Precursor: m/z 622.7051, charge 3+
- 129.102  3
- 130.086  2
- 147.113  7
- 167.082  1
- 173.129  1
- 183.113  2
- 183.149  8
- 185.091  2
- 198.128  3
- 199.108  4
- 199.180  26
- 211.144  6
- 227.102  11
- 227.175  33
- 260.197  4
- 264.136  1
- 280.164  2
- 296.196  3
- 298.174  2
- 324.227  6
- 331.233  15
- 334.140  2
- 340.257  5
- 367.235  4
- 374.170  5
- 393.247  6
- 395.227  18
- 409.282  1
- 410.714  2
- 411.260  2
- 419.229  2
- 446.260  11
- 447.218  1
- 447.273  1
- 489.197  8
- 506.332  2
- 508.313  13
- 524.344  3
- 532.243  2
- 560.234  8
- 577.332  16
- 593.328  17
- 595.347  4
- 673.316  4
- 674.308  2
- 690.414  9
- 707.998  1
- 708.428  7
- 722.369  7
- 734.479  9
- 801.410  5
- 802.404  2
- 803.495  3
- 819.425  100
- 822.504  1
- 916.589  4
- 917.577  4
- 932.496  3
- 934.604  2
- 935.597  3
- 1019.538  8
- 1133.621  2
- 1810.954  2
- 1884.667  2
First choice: LLLPSPILSIPEFN[+0.9840]ALK (firm)
Precursor mass error: +1.1 ppm; Explained intensity: 82%; Source protein: Glutamate synthase [NADH] (SMACR_02431, A0A8S8ZNE8); Residues: 616-632; Organism: Sordaria macrospora; Observed mass: 1865.093 Da; Order not shown by the fragments: P4-S5, P6-I7
Assignments: 129.102 [y1-H2O], 130.086 [y1-NH3], 147.113 [y1], 167.082 [internal-PS-H2O], 183.149 [internal-LP-CO], 185.091 [internal-PS], 199.108 [internal-PE-CO], 199.180 [a2], 211.144 [internal-LP], 227.102 [internal-PE], 227.175 [b2], 260.197 [y2], 280.164 [internal-LPS-H2O], 298.174 [internal-LPS], 324.227 [internal-LLP], 331.233 [y3], 334.140 [internal-FN[+0.9840]A], 340.257 [b3], 374.170 [internal-PEF], 395.227 [internal-LPSP], 411.260 [internal-LLPS], 446.260 [y4], 489.197 [internal-PEFN[+0.9840]], 506.332 [b5-H2O], 508.313 [internal-PSPIL], 524.344 [b5], 560.234 [internal-PEFN[+0.9840]A], 593.328 [y5], 595.347 [internal-PSPILS], 673.316 [internal-PEFN[+0.9840]AL], 722.369 [y6], 734.479 [b7], 801.410 [y7-H2O], 802.404 [y7-NH3], 819.425 [y7], 916.589 [b9-H2O], 932.496 [y8], 934.604 [b9], 1019.538 [y9]

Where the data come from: Origin (species): Sordaria macrospora. Digestion: trypsin.